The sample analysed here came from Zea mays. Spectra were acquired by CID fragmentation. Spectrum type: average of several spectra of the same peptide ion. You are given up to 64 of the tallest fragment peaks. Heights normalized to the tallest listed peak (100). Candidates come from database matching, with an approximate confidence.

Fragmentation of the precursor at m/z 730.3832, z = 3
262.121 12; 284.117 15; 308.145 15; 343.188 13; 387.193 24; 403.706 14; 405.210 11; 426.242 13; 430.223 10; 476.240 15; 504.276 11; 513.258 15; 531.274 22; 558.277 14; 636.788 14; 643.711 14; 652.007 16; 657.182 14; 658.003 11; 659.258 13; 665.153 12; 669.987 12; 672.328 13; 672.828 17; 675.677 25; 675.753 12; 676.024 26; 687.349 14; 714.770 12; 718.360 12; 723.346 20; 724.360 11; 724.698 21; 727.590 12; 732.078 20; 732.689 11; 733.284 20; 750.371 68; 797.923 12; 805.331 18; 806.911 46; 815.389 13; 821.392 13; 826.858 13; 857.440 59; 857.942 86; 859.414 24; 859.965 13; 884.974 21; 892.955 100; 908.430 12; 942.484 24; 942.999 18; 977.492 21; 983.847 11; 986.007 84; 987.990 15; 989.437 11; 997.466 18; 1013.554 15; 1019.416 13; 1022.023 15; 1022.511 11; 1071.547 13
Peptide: FASVATLGVPHHDVAGVTPEGK [99%]
Elemental formula: C98H153N27O30
Matched intensity: 50%
Backbone bonds with an ion: 12 of 21
Stretches of unproven order: F1-A2, G8-V9, P10-D13, V14-A15, G16-V17, P19-G21
Ions assigned: 430.22 y4; 531.27 y5 +T; 687.35 y7 +GV; 857.44 y9 +VA; 672.33 y13^2; 750.37 y15^2 +GV; 806.91 y16^2 +L; 892.96 y18^2 +AT; 942.48 y19^2 +V; 986.01 y20^2 +S; 405.21 b4; 476.24 b5 +A; 1022.02 b21^2; 513.26 y5-H2O; 797.92 y16-H2O^2; 977.49 y20-NH3^2; 387.19 b4-H2O; 724.36 parent-H2O^3; 724.70 parent-NH3^3; 284.12 int PEG; 343.19 int ATLG; 672.83 y13^2+i; 943.00 y19^2+i; 1022.51 b21^2+i